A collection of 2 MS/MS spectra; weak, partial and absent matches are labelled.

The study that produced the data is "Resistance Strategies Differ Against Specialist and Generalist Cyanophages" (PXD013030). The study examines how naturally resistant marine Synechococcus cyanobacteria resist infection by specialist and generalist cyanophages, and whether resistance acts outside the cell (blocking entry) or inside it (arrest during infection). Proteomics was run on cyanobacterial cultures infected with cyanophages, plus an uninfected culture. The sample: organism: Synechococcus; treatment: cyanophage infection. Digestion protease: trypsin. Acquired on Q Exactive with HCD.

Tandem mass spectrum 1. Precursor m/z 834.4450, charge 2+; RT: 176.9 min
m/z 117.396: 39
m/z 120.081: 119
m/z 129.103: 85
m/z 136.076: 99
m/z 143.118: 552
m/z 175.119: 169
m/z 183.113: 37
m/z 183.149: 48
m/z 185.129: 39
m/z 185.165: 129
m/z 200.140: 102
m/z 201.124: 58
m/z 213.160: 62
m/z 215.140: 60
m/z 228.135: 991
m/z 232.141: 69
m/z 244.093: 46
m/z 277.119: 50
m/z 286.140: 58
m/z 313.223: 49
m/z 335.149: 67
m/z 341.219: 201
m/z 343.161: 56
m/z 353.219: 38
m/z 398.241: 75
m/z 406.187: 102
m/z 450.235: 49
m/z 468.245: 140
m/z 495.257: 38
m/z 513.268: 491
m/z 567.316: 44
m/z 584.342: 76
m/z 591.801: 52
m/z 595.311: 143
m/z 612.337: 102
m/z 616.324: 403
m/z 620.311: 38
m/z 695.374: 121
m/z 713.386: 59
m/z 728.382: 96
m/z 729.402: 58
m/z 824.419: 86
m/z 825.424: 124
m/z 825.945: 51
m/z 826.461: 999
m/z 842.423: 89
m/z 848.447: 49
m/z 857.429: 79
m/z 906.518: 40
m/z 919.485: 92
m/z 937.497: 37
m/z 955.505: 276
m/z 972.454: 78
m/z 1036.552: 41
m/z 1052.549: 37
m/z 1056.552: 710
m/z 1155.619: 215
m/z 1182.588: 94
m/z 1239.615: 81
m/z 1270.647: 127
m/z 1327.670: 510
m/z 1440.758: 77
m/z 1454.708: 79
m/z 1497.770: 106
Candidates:
#1 (+57.02)-LGIGDVTEPLPLAC(+57.02)R	fair, 80%
#2 something else	speculative, 20%
Fragment annotation:
ion	m/z
y7	826.46
b2	228.14
y9	1056.55
a1	143.12
y12	1327.67
b5	513.27
y5	616.32
y8	955.51
y10	1155.62
b3	341.22
y1	175.12
y11	1270.65
b7-H2O	695.37
y14	1497.77
b6	612.34
a2	200.14
y3	406.19
b8	842.42
b8-H2O	824.42
y13	1440.76
a6	584.34
b4	398.24
y2	335.15
b7	713.39
y6	729.40
int IGD	286.14
int VT	201.12
int GIGD	343.16
a3	313.22
int LA	185.13
b5-H2O	495.26
y8-H2O	937.50
int VT-H2O	183.11

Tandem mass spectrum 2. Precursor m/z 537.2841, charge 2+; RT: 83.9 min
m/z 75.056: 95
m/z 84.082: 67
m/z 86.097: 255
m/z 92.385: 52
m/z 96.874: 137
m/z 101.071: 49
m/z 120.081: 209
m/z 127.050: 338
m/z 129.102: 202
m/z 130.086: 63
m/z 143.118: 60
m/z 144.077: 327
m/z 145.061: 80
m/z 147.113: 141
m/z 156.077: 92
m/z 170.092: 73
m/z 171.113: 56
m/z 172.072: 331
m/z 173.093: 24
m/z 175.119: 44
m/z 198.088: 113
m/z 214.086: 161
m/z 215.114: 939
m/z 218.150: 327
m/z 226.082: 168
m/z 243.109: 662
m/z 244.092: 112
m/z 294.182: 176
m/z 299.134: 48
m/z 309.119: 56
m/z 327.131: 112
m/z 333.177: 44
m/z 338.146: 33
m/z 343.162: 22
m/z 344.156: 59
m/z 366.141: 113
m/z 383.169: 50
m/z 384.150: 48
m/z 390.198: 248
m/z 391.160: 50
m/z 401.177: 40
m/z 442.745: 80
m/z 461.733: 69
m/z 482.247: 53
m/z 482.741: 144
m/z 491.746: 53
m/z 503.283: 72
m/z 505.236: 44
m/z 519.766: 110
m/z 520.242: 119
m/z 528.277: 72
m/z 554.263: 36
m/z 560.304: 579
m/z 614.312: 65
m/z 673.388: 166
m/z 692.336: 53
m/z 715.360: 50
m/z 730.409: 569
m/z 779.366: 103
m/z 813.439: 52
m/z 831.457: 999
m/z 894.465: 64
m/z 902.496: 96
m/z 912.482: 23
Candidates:
#1 (+57.02)-NATGLGLGDAK	fair, 80%
#2 something else	speculative, 20%
Fragment annotation:
ion	m/z
y9	831.46
a2	215.11
b2	243.11
y6	560.30
y8	730.41
b1	172.07
y2	218.15
a1	144.08
immonium L/I	86.10
y4	390.20
y1-H2O	129.10
b2-NH3	226.08
y7	673.39
y1	147.11
int GDA	244.09
b3-NH3	327.13
y10	902.50
y10-H2O 2+	442.75
prec-H2O 2+	528.28
y5	503.28
immonium K-NH3	84.08
y1-NH3	130.09
int GL-CO	143.12
b3	344.16
int GL	171.11
y9-H2O	813.44
b4-H2O	383.17
b4-NH3	384.15
y3	333.18
b4	401.18
int AT	173.09
int GLGD	343.16